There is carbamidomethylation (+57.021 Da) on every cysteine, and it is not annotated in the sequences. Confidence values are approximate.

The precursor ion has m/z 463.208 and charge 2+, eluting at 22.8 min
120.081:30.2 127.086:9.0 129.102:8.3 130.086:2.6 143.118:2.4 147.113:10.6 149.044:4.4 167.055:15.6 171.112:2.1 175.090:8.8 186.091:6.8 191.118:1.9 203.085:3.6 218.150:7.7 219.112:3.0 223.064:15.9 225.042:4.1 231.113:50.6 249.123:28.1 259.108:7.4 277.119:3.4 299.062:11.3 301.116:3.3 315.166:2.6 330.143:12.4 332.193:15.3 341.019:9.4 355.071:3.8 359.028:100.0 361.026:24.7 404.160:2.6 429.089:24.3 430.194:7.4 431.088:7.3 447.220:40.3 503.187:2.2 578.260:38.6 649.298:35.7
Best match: EFAMDNAK
Conf.: firm
Alternatives: -
Calculated monoisotopic mass: 924.4011 Da | Intensity explained: 48% | Backbone bonds with an ion: 6 of 7 | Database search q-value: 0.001 | Precursor neutral mass: 924.401 Da | Order taken from the database: E1-F2
Interpreted peaks: [(120.081, "imm(F)"), (129.102, "y1-H2O"), (130.086, "y1-NH3"), (147.113, "y1"), (175.090, "AM-CO internal"), (191.118, "FA-CO internal"), (203.085, "AM internal"), (218.150, "y2"), (219.112, "FA internal"), (249.123, "a2"), (259.108, "b2-H2O"), (277.119, "b2"), (301.116, "DNA internal"), (315.166, "y3-NH3"), (330.143, "b3-H2O"), (332.193, "y3"), (430.194, "y4-NH3"), (447.220, "y4"), (578.260, "y5"), (649.298, "y6")]

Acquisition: The proteins packaged in purified particles of medusavirus, a large DNA virus from hot spring water that infects Acanthamoeba, were identified. A single shotgun proteomics run of the purified virions was acquired. Conditions of this sample: organism: Medusavirus; material: purified virus particles; extract: whole virion proteins, tryptic digest; genome: AP018495. The proteins underwent trypsin digestion. Spectrometer: Q Exactive Plus.